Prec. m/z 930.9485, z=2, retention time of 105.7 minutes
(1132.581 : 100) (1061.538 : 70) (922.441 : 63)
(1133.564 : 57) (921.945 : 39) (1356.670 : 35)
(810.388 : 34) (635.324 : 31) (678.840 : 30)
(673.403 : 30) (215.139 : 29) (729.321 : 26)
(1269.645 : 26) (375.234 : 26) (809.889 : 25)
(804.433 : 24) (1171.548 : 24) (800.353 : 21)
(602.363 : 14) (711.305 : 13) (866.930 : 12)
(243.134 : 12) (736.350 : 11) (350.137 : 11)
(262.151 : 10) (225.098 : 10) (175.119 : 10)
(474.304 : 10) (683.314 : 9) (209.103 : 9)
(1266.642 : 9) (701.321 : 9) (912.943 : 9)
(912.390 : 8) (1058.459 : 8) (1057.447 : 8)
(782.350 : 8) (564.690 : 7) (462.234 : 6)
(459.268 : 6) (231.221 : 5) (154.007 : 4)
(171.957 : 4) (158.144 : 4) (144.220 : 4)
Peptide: ELFDSHAEQMAQVISR
Est. probability: 0.99
Modifications: none; Monoisotopic mass: 1859.8836 Da; Bond coverage: 13 of 15; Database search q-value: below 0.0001; Source protein: N-succinylglutamate 5-semialdehyde dehydrogenase (B9G79_17635, A0A1Z3NCT5); Residues: 82-97; Residues whose order the peaks leave open: E1-L2, E8-Q9
Identified fragments:
(1132.581 : 100) [y10] (1061.538 : 70) [y9] (922.441 : 63) [p-NH3++]
(1133.564 : 57) [?] (921.945 : 39) [p-H2O++] (1356.670 : 35) [y12]
(810.388 : 34) [y14++ isotope] (635.324 : 31) [y11++] (678.840 : 30) [y12++]
(673.403 : 30) [y6] (215.139 : 29) [a2] (729.321 : 26) [b6]
(1269.645 : 26) [y11] (375.234 : 26) [y3] (809.889 : 25) [y14++]
(804.433 : 24) [y7] (1171.548 : 24) [?] (800.353 : 21) [b7]
(602.363 : 14) [y5] (711.305 : 13) [b6-H2O] (866.930 : 12) [?]
(243.134 : 12) [b2] (736.350 : 11) [y13++] (350.137 : 11) [int. FDS]
(262.151 : 10) [y2] (225.098 : 10) [int. SH] (175.119 : 10) [y1]
(474.304 : 10) [y4] (683.314 : 9) [?] (209.103 : 9) [int. HA]
(1266.642 : 9) [?] (701.321 : 9) [a6] (912.943 : 9) [?]
(912.390 : 8) [?] (1058.459 : 8) [?] (1057.447 : 8) [b9]
(782.350 : 8) [b7-H2O] (564.690 : 7) [?] (462.234 : 6) [?]
(459.268 : 6) [?] (231.221 : 5) [?] (154.007 : 4) [?]
(171.957 : 4) [?] (158.144 : 4) [?] (144.220 : 4) [?]

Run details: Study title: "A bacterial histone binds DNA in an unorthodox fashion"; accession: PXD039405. Conditions of this sample: organism: Bdellovibrio bacteriovorus; material: cells; extract: whole cell extract; method: Q Exactive, HCD, 120 min gradient. Protease: trypsin. Ions fragmented via HCD.